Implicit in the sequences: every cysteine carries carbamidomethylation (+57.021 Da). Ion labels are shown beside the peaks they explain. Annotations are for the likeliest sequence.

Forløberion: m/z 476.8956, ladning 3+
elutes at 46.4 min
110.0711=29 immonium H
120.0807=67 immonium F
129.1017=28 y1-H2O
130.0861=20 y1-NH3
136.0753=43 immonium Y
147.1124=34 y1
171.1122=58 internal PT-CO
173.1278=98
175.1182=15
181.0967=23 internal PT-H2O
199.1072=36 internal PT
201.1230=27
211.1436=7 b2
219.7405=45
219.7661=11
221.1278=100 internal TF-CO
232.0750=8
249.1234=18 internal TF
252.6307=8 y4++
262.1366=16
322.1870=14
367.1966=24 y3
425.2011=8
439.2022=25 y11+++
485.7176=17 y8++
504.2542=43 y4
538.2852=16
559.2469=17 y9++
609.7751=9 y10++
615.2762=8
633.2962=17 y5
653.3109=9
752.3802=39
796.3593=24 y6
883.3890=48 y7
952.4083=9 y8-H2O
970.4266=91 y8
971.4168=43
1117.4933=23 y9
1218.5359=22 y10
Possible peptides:
  IPTFSSYEHGYK, probability 0.90
Elemental formula: C67H93N15O20; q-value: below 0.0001; Protein's organism: Drosophila melanogaster; Measured neutral mass: 1427.665 Da

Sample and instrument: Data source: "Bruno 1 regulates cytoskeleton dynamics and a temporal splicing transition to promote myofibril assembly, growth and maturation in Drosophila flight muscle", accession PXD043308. In terms of species, the sample is from Drosophila melanogaster. The enzyme used for digestion was trypsin. Fragmentation was carried out by HCD, with Q Exactive HF as the instrument.